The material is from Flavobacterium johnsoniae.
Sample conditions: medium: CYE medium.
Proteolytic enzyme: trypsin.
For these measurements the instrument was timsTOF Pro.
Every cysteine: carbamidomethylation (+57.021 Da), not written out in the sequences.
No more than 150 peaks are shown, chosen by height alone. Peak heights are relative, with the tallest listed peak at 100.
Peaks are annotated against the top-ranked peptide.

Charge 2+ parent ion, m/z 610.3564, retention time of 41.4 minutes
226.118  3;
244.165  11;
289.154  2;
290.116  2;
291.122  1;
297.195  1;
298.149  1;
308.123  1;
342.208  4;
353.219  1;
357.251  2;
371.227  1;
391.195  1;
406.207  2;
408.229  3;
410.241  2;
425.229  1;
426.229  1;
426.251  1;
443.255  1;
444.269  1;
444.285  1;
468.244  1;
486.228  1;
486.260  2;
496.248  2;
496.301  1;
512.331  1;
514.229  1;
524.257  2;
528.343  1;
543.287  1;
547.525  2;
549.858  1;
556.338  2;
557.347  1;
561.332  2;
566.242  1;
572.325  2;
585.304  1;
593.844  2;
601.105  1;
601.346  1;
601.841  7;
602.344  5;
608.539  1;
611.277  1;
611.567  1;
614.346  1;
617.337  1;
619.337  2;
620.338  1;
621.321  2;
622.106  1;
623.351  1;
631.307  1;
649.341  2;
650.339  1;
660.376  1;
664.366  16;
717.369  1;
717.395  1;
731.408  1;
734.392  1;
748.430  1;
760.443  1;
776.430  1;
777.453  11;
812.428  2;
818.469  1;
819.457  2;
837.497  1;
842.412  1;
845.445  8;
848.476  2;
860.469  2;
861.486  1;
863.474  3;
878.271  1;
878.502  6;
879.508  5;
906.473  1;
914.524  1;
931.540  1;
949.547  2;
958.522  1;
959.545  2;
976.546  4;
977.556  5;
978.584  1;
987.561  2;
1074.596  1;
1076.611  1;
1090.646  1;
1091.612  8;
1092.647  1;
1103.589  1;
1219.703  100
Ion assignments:
226.118,b2-NH3
244.165,y2
290.116,int(GYS-H2O)
308.123,int(GYS)
342.208,b3
357.251,y3
371.227,int(VTLG)
443.255,b4
444.285,y4
556.338,b5
601.346,precursor-H2O++
601.841,precursor-NH3++
602.344,precursor-NH3++ 13C
664.366,y6
776.430,b7
777.453,y7
845.445,b8-H2O
861.486,y8-NH3
863.474,b8
878.502,y8
879.508,y8 13C
958.522,b9-H2O
959.545,y9-H2O
976.546,b9
977.556,y9
1074.596,y10-NH3
1091.612,y10
1219.703,precursor
Proposed sequence: KNVTLGYSLPK
Reliability: confident, 99%
Alternative assignments: none close
Modifications: none
Molecular formula: C56H94N14O16
Error: +0.8 ppm
Bond coverage: 8 of 10
Cleavage: one end was not made by the enzyme
Order taken from the database: G6-Y7, P10-K11